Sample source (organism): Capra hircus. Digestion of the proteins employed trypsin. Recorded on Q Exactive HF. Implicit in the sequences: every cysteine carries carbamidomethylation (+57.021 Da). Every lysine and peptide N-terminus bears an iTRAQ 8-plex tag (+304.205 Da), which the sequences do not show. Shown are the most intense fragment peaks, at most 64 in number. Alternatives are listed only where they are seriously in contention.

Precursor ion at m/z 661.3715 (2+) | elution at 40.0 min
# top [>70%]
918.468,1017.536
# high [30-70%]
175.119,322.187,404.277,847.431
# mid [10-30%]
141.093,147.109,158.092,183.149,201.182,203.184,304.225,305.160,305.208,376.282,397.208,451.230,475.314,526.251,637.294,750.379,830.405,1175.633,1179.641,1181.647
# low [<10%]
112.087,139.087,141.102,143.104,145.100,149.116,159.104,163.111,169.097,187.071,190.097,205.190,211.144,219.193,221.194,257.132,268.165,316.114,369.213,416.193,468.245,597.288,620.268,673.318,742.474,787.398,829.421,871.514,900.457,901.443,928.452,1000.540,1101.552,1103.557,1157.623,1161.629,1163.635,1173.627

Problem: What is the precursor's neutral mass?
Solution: Taking the proton mass 1.00728 off the m/z and then multiplying by 2 gives 1320.728 Da.

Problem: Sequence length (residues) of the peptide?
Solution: Its length is 9 residues.

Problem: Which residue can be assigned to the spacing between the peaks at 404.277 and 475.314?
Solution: A residue mass of 71.037, that of alanine (A), matches the observed gap of 71.037.

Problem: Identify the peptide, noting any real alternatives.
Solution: VAPLGEEFR, almost certain, 99%

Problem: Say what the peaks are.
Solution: 175.12 y1 +R | 322.19 y2 +F | 451.23 y3 +E | 637.29 y5 +GE | 750.38 y6 +L | 847.43 y7 +P | 918.47 y8 +A | 404.28 b1 +V | 475.31 b2 +A | 742.47 b5 +PLG | 871.51 b6 +E | 158.09 y1-NH3 | 305.16 y2-NH3 | 620.27 y5-NH3 | 829.42 y7-H2O | 830.41 y7-NH3 | 900.46 y8-H2O | 901.44 y8-NH3 | 376.28 a1 | 141.10 int AP-CO | 169.10 int AP | 183.15 int PL-CO | 187.07 int GE | 211.14 int PL | 268.17 int PLG | 316.11 int GEE | 397.21 int PLGE | 526.25 int PLGEE | 673.32 int PLGEEF | 112.09 imm(R-NH3)

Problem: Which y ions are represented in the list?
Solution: y1, y2, y3, y5, y6, y7 and y8.